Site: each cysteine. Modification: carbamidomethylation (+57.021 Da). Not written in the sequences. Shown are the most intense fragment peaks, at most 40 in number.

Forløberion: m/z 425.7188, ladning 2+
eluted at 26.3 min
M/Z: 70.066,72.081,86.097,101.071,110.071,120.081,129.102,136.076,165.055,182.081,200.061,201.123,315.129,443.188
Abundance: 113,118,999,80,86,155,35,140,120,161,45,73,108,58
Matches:
1. QDAQILY | 0.90
Elemental formula: C38H59N9O13 | Theoretical neutral mass: 849.4232 Da | Mass error: -0.2 ppm | Bond coverage: 3 of 6 | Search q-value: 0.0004 | Residues whose order the peaks leave open: Q1-A3
Peak annotations:
imm(L/I): 86.10
y1+: 182.08
imm(Y): 136.08
b3+: 315.13
a1+: 101.07
b4+: 443.19

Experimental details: Species sampled: Homo sapiens. Neutrophils in RPMI with 2% AB serum stimulated 4 h; NETs released by micrococcal nuclease, captured on Strataclean beads, on-bead trypsin digestion; nanoLC C18 1 h gradient, Q Exactive HF positive DDA top-10 HCD, label-free quantification. Experimental condition: material: neutrophil extracellular trap proteins (nuclease-released); treatment: PMA (phorbol 12-myristate 13-acetate); dose: 50 nM; time: 4 h stimulation; medium: RPMI 1640 with 2% human AB serum. The enzyme used for digestion was trypsin.